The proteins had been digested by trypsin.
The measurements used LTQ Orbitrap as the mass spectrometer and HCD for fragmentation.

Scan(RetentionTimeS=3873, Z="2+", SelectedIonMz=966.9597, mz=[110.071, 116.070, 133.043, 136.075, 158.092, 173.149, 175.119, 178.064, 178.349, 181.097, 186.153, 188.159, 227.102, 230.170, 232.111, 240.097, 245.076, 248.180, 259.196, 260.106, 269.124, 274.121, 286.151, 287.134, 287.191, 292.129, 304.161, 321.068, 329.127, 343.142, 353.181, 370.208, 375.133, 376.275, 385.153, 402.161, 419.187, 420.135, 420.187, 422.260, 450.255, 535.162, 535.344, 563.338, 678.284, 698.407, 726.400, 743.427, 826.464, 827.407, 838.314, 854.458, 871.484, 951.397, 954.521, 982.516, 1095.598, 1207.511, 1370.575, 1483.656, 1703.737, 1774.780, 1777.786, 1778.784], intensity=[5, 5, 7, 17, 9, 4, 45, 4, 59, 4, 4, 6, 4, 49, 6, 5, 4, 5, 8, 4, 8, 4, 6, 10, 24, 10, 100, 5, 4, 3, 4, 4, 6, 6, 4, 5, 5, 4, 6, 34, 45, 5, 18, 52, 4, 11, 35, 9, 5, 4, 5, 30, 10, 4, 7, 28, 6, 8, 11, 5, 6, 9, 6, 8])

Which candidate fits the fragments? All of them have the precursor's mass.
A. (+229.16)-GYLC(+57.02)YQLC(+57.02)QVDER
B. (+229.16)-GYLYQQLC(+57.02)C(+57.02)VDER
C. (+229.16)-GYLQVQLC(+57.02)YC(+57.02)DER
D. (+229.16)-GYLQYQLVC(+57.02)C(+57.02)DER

It's B: (+229.16)-GYLYQQLC(+57.02)C(+57.02)VDER. Matched b and y ions stand at 8 for A, 16 for B, 8 for C and 13 for D.

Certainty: 99%
Ions assigned:
y2+: 304.16
b3+: 563.34
whole tag: 230.17
b2+: 450.26
y1+: 175.12
b4+: 726.40
a2+: 422.26
b5+: 854.46
b6+: 982.52
b1+: 287.19
a3+: 535.34
Y immonium: 136.08
a4+: 698.41
y10+: 1370.58
y2-NH3+: 287.13
internal YQ: 292.13
y1-NH3+: 158.09
a1+: 259.20
y9+: 1207.51
a6+: 954.52
C(cam) immonium: 133.04
y2-H2O+: 286.15
internal C(+57.02)V-CO: 232.11
internal YQQ: 420.19
b7+: 1095.60
internal C(+57.02)VD: 375.13
internal C(+57.02)C(+57.02)VD: 535.16
internal C(+57.02)C(+57.02): 321.07
y6+: 838.31
a5+: 826.46
y3-NH3+: 402.16
y3+: 419.19
y11+: 1483.66
y7+: 951.40
internal C(+57.02)V: 260.11
internal LC(+57.02): 274.12
y5+: 678.28
internal C(+57.02)C(+57.02)V: 420.14
internal QQL: 370.21
internal DE: 245.08